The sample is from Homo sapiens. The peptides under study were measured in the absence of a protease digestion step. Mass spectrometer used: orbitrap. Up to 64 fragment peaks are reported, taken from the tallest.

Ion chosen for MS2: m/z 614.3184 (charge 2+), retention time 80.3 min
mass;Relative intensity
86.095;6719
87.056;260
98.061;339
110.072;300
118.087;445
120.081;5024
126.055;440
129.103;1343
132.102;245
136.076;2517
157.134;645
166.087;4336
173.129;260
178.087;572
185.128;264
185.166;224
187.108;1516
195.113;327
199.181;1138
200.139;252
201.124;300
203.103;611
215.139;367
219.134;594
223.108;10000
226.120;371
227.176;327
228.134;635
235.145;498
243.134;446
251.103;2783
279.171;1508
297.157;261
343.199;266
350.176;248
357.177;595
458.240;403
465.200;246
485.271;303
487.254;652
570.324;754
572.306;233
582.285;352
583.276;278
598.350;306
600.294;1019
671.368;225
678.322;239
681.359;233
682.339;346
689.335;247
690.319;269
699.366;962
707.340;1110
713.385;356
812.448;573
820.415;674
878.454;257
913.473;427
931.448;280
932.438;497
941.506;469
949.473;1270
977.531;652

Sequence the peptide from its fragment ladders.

The precursor's neutral mass is 1226.622 Da, given m/z 614.3184 and charge 2+.

y ladder, starting at 19.018 for water plus a proton, read from the C-terminus:
y1 166.087: +147.069 = F
y2 279.171: +113.084 = L/I
y(n) 878.454: +599.283 = a gap (residues unknown)
y(n) 977.531: +99.077 = V
Last y -> MH+ (whole peptide): 250.10 = tentatively S + Y, order unknown

Series: b; read from: N-terminus; start: a proton (1.007):
b2 251.103: +250.096 = tentatively C + F, or S + Y, order unknown
b3 350.176: +99.073 = V
b4 465.200: +115.024 = D
b6 707.340: +242.140 = tentatively E + L/I, or K + N, order unknown
b7 820.415: +113.075 = L/I
b8 949.473: +129.058 = E
From the last b ion to the whole peptide (MH+ - H2O): 260.15 = tentatively F + L/I, order unknown

That gives [gap 250.096]VD[gap 242.140]LELF; these steps do not settle the rest. Mass does not tell L from I, so L stands for either.

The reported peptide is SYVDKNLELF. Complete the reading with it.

250.096 Da is SY, whose residues add up to 250.095.
242.140 Da is KN, whose residues add up to 242.138.
The whole peptide comes to 1226.618 Da, against 1226.622 measured.

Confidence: 99%
Peak labels: y(1) = 166.087; y(2) = 279.171; y(7) = 878.454; y(8) = 977.531; b(2) = 251.103; b(3) = 350.176; b(4) = 465.200; b(6) = 707.340; b(7) = 820.415; b(8) = 949.473; b(6)-H2O = 689.335; b(6)-NH3 = 690.319; b(8)-H2O = 931.448; b(8)-NH3 = 932.438; a(2) = 223.108; int(NL-CO) = 200.139; int(LE-CO) = 215.139; int(NL) = 228.134; int(LE) = 243.134; int(VDK) = 343.199; int(NLE) = 357.177; int(KNLE) = 485.271; imm. L/I = 86.095; imm. N = 87.056; imm. F = 120.081; imm. Y = 136.076